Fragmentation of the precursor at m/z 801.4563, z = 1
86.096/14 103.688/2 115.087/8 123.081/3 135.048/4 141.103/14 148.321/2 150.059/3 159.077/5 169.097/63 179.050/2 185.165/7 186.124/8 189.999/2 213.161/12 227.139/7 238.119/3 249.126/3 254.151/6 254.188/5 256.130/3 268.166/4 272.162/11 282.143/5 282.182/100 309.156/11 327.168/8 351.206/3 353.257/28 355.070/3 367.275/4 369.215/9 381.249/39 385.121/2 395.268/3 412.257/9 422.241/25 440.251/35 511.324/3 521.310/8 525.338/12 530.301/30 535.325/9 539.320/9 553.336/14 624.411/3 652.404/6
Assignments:
- 150.059: y(1) +M
- 249.126: y(2) +V
- 530.301: y(5) +PAL
- 159.077: b(2) +SA
- 272.162: b(3) +L
- 369.215: b(4) +P
- 440.251: b(5) +A
- 553.336: b(6) +L
- 652.404: b(7) +V
- 351.206: b(4)-H2O
- 422.241: b(5)-H2O
- 535.325: b(6)-H2O
- 412.257: a(5)
- 525.338: a(6)
- 624.411: a(7)
- 282.182: internal ALP
- 381.249: internal PALV
- 395.268: internal LPAL
- 86.096: Imm-L/I
Best hit: SALPALVM
Confidence: firm
Other candidates: -
Theoretical neutral mass: 800.4466 Da | Matched intensity: 58% | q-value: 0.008 | Source protein: Large ribosomal subunit protein uL4 (RPL4, P36578) | Order not fixed by the main ion series: S1-A2

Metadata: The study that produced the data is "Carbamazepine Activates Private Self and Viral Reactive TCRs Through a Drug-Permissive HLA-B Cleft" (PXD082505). The sample analysed here came from Homo sapiens. Recorded for this sample: strain: 721.221 B-lymphoblastoid cell line (monoallelic HLA); material: cells; genotype: HLA-B*15:02; treatment: no drug; extract: HLA class I-bound peptides (W6/32 immunoprecipitation, acid elution). Undigested sample; no protease applied. For these measurements the instrument was Orbitrap Fusion and fragmentation was done by HCD.